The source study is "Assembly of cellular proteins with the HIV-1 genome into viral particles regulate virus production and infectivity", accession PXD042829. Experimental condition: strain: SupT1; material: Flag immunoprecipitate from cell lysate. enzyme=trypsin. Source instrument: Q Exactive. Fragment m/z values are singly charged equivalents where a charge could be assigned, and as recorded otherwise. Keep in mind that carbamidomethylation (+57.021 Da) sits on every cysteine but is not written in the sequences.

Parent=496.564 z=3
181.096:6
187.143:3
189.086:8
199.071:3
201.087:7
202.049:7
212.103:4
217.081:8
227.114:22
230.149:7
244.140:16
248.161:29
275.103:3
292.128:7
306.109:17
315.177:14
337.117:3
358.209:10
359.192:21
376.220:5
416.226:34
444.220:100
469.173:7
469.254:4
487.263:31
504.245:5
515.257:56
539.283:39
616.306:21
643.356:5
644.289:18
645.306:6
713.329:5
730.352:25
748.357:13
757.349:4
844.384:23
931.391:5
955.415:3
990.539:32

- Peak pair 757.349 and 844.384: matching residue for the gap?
  The distance between the peaks is 87.035, which fits the residue mass of serine (S), 87.032.

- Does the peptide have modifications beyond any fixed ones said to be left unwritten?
  Yes, list dioxidation on W8.

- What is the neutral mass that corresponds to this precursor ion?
  Take the m/z, subtract 1.00728, multiply what remains by 3, and you get 1486.670 Da.

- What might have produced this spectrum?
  {"SRAEAESW[+31.9898]YQTK": "90%"}

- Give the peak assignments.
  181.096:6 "none"
187.143:3 "none"
189.086:8 "internal ES-CO"
199.071:3 "internal ES-H2O"
201.087:7 "internal AE"
202.049:7 "none"
212.103:4 "none"
217.081:8 "internal ES"
227.114:22 "b2-NH3"
230.149:7 "y2-H2O"
244.140:16 "b2"
248.161:29 "y2"
275.103:3 "none"
292.128:7 "internal YQ"
306.109:17 "internal SW[+31.9898]"
315.177:14 "b3"
337.117:3 "none"
358.209:10 "y3-H2O"
359.192:21 "y3-NH3"
376.220:5 "y3"
416.226:34 "a4"
444.220:100 "b4"
469.173:7 "internal SW[+31.9898]Y"
469.254:4 "none"
487.263:31 "a5"
504.245:5 "none"
515.257:56 "b5"
539.283:39 "y4"
616.306:21 "none"
643.356:5 "none"
644.289:18 "none"
645.306:6 "none"
713.329:5 "none"
730.352:25 "none"
748.357:13 "none"
757.349:4 "y5"
844.384:23 "y6"
931.391:5 "b8-H2O"
955.415:3 "y7-H2O"
990.539:32 "none"

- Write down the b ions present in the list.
  b2, b3, b4 and b5.